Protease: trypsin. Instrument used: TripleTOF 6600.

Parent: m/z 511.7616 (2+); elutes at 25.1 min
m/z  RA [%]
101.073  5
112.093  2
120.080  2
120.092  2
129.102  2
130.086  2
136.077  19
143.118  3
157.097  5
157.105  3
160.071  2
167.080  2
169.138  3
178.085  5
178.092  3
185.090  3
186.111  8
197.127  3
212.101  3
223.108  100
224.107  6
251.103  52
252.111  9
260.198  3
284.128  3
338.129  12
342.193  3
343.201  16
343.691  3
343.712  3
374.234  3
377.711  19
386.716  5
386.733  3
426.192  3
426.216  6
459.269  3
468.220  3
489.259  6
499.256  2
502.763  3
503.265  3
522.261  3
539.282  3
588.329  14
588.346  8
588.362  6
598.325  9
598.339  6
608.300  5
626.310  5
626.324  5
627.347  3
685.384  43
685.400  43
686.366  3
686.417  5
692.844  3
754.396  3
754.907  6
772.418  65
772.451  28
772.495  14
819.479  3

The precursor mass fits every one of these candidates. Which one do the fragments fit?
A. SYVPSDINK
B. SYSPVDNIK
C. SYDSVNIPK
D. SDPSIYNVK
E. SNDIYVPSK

B, that is, SYSPVDNIK. The matched b and y ions number 5 for A, 10 for B, 3 for C, 0 for D and 0 for E.

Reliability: 99%
Peak labels: 223.108 a2, 772.418 y7, 251.103 b2, 685.384 y6, 136.077 immonium Y, 377.711 y7-H2O^2+, 343.201 y6^2+, 588.329 y5, 338.129 b3, 252.111 b2 M+1, 489.259 y4, 157.097 internal SP-CO, 386.716 y7^2+, 503.265 prec-NH3^2+, 185.090 internal SP, 197.127 internal PV, 260.198 y2, 374.234 y3, 426.192 internal PVDN, 502.763 prec-H2O^2+, 539.282 internal PVDNI, 754.396 y7-H2O, 129.102 y1-H2O, 130.086 y1-NH3, 167.080 internal SP-H2O